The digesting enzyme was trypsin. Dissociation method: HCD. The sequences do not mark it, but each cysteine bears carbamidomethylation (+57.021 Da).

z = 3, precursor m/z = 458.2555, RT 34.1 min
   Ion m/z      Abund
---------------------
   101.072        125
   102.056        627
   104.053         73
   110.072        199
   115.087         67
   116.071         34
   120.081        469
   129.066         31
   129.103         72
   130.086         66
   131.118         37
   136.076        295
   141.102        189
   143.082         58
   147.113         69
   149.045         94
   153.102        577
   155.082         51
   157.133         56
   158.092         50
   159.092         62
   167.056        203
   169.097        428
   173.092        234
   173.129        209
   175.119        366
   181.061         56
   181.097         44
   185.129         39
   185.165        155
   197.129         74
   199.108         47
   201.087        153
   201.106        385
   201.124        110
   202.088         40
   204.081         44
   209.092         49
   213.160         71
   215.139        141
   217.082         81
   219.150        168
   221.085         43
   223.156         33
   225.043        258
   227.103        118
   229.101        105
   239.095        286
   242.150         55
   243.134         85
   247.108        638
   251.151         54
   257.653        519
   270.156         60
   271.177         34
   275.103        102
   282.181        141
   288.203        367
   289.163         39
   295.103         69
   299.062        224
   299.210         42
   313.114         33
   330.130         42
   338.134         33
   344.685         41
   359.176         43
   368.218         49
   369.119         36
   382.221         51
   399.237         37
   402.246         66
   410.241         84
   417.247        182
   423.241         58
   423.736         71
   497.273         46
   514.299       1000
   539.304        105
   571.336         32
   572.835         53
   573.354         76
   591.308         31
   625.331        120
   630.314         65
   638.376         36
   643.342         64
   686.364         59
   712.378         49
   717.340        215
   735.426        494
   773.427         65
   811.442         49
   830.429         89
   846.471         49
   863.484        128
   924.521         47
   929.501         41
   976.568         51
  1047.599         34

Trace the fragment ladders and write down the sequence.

In neutral form, the 3+ precursor at m/z 458.2555 has a mass of 1371.745 Da.

The y ions, taken from the C-terminus, build up from water plus a proton (19.018):
y1 175.119: +156.101 = R
y2 289.163: +114.044 = N
y3 402.246: +113.083 = L/I
y4 539.304: +137.058 = H
y5 638.376: +99.072 = V
y6 735.426: +97.050 = P
y7 863.484: +128.058 = Q
y8 976.568: +113.084 = L/I
y9 1047.599: +71.031 = A
Intact peptide (MH+) less the final y ion: 325.15 = an open gap

Combined: (325.15 Da)ALQPVHLNR. These steps give only the mass of each gap. Read L as L or I.

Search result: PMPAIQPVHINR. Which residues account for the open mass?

325.15 = PMP (calculated 325.146)
Whole peptide: calculated 1371.745 Da, measured 1371.745.

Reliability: high, 98%
Peaks accounted for: 101.072 immonium Q | 104.053 immonium M | 110.072 immonium H | 158.092 y1-NH3 | 175.119 y1 | 201.106 a2 | 229.101 b2 | 270.156 y4++ | 289.163 y2 | 368.218 y6++ | 402.246 y3 | 423.736 y7-NH3++ | 539.304 y4 | 572.835 y10++ | 591.308 b11-NH3++ | 638.376 y5 | 735.426 y6 | 863.484 y7 | 976.568 y8 | 1047.599 y9